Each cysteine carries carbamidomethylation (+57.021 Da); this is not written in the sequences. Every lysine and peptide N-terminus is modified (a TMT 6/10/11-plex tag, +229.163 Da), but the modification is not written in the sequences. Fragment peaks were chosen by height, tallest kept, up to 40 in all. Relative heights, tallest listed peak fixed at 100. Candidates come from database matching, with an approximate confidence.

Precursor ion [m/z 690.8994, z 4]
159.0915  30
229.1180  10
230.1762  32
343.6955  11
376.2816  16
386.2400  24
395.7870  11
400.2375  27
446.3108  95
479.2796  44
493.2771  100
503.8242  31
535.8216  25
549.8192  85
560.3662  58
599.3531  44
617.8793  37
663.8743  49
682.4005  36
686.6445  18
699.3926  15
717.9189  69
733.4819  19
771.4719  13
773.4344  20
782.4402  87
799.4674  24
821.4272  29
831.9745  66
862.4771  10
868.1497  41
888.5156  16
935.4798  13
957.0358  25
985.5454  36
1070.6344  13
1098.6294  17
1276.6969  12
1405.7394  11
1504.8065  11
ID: RENGLWIVEAEDIDTGKK (confident, 99%)
Theoretical neutral mass: 2759.5426 Da | Error: +9.4 ppm | Intensity explained: 81% | Backbone bonds with an ion: 13 of 17 | Protein: Aerobic glycerol-3-phosphate dehydrogenase (glpD, P13035) | Residues: 177-194
What each peak is: 159.0915 (immonium W), 229.1180 (internal VE), 343.6955 (b4^2+), 376.2816 (y1), 395.7870 (y3^2+), 400.2375 (b5^2+), 446.3108 (y4^2+), 493.2771 (b6^2+), 503.8242 (y5^2+), 549.8192 (b7^2+), 560.3662 (y6^2+), 599.3531 (b8^2+), 617.8793 (y7^2+), 663.8743 (b9^2+), 682.4005 (y8^2+), 686.6445 (precursor-NH3^4+), 699.3926 (b10^2+), 717.9189 (y9^2+), 771.4719 (a5), 773.4344 (y10-H2O^2+), 782.4402 (y10^2+), 799.4674 (b5), 821.4272 (b12^2+), 831.9745 (y11^2+), 888.5156 (y12^2+), 935.4798 (b14^2+), 985.5454 (b6), 1070.6344 (a7), 1098.6294 (b7)

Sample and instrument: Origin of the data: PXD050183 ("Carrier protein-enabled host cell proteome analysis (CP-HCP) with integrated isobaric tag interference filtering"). The sample originates from Escherichia coli. Sample details: strain: DH5-alpha; material: cell lysate digest; medium: LB broth. Peptides were produced with trypsin as the protease. MS/MS on Orbitrap Fusion, fragmentation by HCD.